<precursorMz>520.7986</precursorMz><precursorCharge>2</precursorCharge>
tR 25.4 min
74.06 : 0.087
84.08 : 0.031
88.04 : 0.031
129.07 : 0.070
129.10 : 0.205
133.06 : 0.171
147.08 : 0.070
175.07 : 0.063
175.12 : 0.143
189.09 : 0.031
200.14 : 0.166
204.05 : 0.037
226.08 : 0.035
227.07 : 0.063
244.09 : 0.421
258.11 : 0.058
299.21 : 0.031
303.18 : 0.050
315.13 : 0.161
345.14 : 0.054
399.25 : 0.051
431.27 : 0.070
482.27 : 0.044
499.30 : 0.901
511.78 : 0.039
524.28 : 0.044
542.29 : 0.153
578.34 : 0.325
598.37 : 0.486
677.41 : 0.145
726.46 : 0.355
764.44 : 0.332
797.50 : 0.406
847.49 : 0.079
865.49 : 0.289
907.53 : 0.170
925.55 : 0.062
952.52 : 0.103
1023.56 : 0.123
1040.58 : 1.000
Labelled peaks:
| m/z | ion |
|---|---|
| 84.08 | immonium K-NH3 |
| 88.04 | a1 |
| 175.12 | y1 |
| 200.14 | int(AK) |
| 226.08 | b2-H2O |
| 227.07 | b2-NH3 |
| 244.09 | b2 |
| 299.21 | int(AKV) |
| 303.18 | y2 |
| 315.13 | b3 |
| 399.25 | y7^2 |
| 482.27 | y4-NH3 |
| 499.30 | y4 |
| 524.28 | b5-H2O |
| 542.29 | b5 |
| 598.37 | y5 |
| 726.46 | y6 |
| 797.50 | y7 |
| 925.55 | y8 |
| 1040.58 | p |
Peptide: DQAKVPVQR
Est. probability: 99%
Mods: none | Intensity explained: 65% | Bond coverage: 7 of 8 | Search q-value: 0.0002 | From protein: MAGE-like protein 2 (MAGEL2, Q9UJ55) | Organism: Homo sapiens | Precursor neutral mass: 1039.583 Da | Order not fixed by the main ion series: P6-V7
Likely interfering peptide: SSTSVFKQR (2+, m/z 520.28): b2 175.07, y3 431.27, y4 578.34, y5 677.41, y6 764.44, y7 865.49, y8 952.52

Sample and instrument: Taxonomy: Homo sapiens. Conditions of this sample: extract: MHC class I immunoprecipitated peptides. Sample preparation did not include digestion with a protease. Spectra were acquired on orbitrap.